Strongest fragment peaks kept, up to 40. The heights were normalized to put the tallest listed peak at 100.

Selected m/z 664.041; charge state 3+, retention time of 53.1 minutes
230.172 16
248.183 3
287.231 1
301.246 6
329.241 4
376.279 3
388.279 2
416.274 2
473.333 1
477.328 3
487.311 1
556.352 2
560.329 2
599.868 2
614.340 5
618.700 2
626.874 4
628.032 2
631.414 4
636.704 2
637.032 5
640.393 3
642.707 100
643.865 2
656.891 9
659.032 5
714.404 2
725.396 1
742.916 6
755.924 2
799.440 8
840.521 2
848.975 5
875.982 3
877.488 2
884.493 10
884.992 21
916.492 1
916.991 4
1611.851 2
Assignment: (tmt)-VSM(ox)DNSNK(tmt)YTK(tmt)
ID confidence: high, 90%
Lower-ranked matches: nothing close
PTMs: a TMT 6/10/11-plex tag on the N-terminus, oxidation on M3, a TMT 6/10/11-plex tag on K8 and a TMT 6/10/11-plex tag on K11 | Formula: C77[13C]12H147N18[15N]3O27S | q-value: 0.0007 | Protein: Forkhead box protein O3 (FOXO3, O43524) | Position in protein: 252-262 | Species: Homo sapiens | Peptide ends: one end was not made by the enzyme | Order not shown by the fragments: N7-K8
Explained peaks: 376.279 -> y1 | 477.328 -> y2 | 640.393 -> y3 | 556.352 -> y5++ | 599.868 -> y6++ | 656.891 -> y7++ | 714.404 -> y8++ | 329.241 -> b1 | 416.274 -> b2 | 614.340 -> b4-CH4SO | 301.246 -> a1 | 388.279 -> a2 | 642.707 -> prec-CH4SO+++ | 230.172 -> cleaved tag

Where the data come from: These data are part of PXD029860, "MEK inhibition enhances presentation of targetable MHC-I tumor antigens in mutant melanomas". Taxon: Homo sapiens. Protease: trypsin. Data were collected with HCD fragmentation on Orbitrap Exploris 480.